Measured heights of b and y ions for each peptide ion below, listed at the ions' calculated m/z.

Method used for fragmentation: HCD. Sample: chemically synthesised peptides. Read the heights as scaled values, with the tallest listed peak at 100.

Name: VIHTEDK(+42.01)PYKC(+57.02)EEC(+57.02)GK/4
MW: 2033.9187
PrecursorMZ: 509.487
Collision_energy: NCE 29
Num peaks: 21
147.113 8 y1
204.134 2 y2
350.219 8 b3
364.165 8 y3
390.835 23 y9+++
447.537 2 y10+++
451.266 4 b4
455.691 7 y7++
493.208 1 y4
537.223 14 y8++
580.309 5 b5
585.750 100 y9++
608.263 8 y14+++
622.250 2 y5
645.957 5 y15+++
695.336 11 b6
782.281 13 y6
843.361 7 y13++
865.441 5 b7
910.376 12 y7
1073.439 5 y8

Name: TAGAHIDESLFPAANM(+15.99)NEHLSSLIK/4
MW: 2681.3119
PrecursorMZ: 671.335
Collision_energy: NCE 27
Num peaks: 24
147.113 3 y1
173.092 1 b2
260.197 2 y2
441.701 2 b9++
498.243 3 b10++
514.264 57 y14+++
547.345 2 y5
551.294 2 b6
563.287 12 y15+++
571.777 1 b11++
651.330 3 y11++
660.429 2 y6
666.321 2 b7
686.848 10 y12++
722.367 11 y13++
770.893 100 y14++
795.363 3 b8
797.488 1 y7
837.416 1 y23+++
844.427 9 y15++
882.395 12 b9
995.479 24 b10
1040.573 1 y9
1142.548 11 b11

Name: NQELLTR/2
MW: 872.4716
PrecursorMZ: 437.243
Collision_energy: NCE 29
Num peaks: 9
175.119 42 y1
243.109 27 b2
251.671 2 y4++
276.167 39 y2
372.151 9 b3
389.251 59 y3
502.335 87 y4
631.377 100 y5
759.436 10 y6

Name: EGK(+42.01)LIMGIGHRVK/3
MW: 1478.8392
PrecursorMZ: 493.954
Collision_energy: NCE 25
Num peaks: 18
147.113 4 y1
298.685 4 y5++
355.227 2 y6++
357.177 5 b3
383.738 18 y7++
449.258 65 y8++
470.261 1 b4
505.800 87 y9++
539.341 2 y4
562.342 100 y10++
596.363 9 y5
617.840 1 b11++
647.395 8 y11++
667.374 1 b12++
675.906 8 y12++
709.447 1 y6
766.468 4 y7
897.509 3 y8

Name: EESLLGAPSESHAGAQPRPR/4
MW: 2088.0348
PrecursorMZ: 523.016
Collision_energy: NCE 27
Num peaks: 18
259.092 7 b2
346.124 3 b3
391.225 2 y7++
426.744 3 y8++
459.209 2 b4
463.904 100 y13+++
487.583 14 y14+++
495.273 3 y9++
506.590 39 y15+++
538.789 9 y10++
544.285 23 y16+++
572.293 1 b5
603.310 4 y11++
646.826 9 y12++
695.353 36 y13++
700.351 1 b7
759.382 18 y15++
815.924 6 y16++

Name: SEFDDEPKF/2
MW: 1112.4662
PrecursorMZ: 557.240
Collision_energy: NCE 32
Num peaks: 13
166.086 10 y1
217.082 82 b2
294.181 15 y2
364.150 2 b3
391.234 100 y3
449.203 4 y7++
479.177 4 b4
520.277 8 y4
594.204 1 b5
635.304 27 y5
750.330 43 y6
897.399 92 y7
1026.442 3 y8

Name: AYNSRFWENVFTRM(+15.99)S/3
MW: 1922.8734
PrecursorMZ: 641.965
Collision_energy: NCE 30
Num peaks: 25
106.050 3 y1
235.108 20 b2
253.085 3 y2
329.155 7 y5++
349.151 3 b3
409.186 6 y3
463.219 3 b7++
510.234 39 y4
527.741 6 b8++
584.762 15 b9++
592.284 7 b5
634.296 6 b10++
657.302 100 y5
739.352 10 b6
756.371 22 y6
788.372 13 y12++
836.405 9 b13++
845.394 61 y13++
870.414 19 y7
925.432 12 b7
926.925 6 y14++
999.456 3 y8
1054.474 16 b8
1168.517 26 b9
1267.585 5 b10

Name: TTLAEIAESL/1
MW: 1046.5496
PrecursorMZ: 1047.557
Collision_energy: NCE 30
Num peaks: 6
203.103 11 b2
316.187 28 b3
387.224 61 b4
516.266 100 b5
629.350 40 b6
700.388 17 b7

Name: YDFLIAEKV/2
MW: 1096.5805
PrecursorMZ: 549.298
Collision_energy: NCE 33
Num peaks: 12
118.086 2 y1
246.181 64 y2
279.098 100 b2
375.224 22 y3
426.166 53 b3
446.261 62 y4
539.250 10 b4
559.345 68 y5
652.334 3 b5
672.429 33 y6
819.497 44 y7
934.524 32 y8

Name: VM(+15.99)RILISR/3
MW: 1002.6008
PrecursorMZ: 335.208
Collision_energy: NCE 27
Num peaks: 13
175.119 20 y1
202.110 4 b3++
258.652 7 b4++
262.151 30 y2
315.194 1 b5++
375.235 57 y3
379.256 22 y6++
403.212 11 b3
452.773 100 y7++
488.319 26 y4
516.296 14 b4
601.403 9 y5
629.380 7 b5

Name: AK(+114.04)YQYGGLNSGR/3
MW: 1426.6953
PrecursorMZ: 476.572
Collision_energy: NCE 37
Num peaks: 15
175.119 17 y1
232.140 12 y2
273.653 3 y5++
303.156 2 b4++
314.182 17 b2
319.172 31 y3
433.215 100 y4
477.246 17 b3
546.299 19 y5
603.321 53 y6
605.304 11 b4
660.342 83 y7
823.406 24 y8
825.389 2 b6
882.410 3 b7

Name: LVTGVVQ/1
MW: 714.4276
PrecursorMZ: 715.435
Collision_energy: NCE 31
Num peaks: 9
147.076 37 y1
213.160 30 b2
246.145 75 y2
314.207 11 b3
371.229 100 b4
402.235 6 y4
470.297 85 b5
503.282 16 y5
569.366 13 b6